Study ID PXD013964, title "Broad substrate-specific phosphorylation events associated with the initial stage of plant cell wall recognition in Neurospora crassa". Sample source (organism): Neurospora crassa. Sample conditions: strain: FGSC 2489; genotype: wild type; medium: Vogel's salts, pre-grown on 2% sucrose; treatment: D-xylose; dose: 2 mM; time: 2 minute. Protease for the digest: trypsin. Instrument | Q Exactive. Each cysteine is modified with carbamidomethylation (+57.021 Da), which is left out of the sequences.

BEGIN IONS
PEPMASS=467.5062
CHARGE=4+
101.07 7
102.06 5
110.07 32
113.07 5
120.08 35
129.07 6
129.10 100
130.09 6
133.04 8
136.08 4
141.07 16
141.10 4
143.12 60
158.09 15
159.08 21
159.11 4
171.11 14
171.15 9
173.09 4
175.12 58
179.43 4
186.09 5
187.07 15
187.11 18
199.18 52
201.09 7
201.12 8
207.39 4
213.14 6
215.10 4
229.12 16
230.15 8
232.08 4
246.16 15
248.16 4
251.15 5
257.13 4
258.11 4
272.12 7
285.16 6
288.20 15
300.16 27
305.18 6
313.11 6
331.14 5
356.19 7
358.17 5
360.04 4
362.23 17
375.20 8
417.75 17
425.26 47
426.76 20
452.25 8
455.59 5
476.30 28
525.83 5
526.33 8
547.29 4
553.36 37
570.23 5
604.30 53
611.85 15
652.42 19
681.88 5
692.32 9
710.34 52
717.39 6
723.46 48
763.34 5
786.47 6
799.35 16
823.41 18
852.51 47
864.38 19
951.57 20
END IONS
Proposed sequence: TKGEAGTGDVVEAVKHIR - 99%
PTMs: none; Elemental formula: C79H135N25O27; Calculated mass: 1865.9959 Da; Precursor error: -0.1 ppm; Share of listed intensity explained: 40%; Source protein: Probable pyridoxal 5'-phosphate synthase subunit pdx-1 (pdx-1, Q9C1K6); Protein positions: 154-171; Organism: Neurospora crassa
Explained peaks: 175.12 = y1, 288.20 = y2, 425.26 = y3, 213.14 = y3++, 553.36 = y4, 652.42 = y5, 723.46 = y6, 362.23 = y6++, 852.51 = y7, 426.76 = y7++, 951.57 = y8, 476.30 = y8++, 525.83 = y9++, 611.85 = y11++, 230.15 = b2, 158.09 = y1-NH3, 417.75 = y7-H2O++, 681.88 = y13-H2O++, 717.39 = y14-H2O++, 799.35 = b9-H2O, 258.11 = int GEA, 272.12 = int GDV, 102.06 = immonium E, 110.07 = immonium H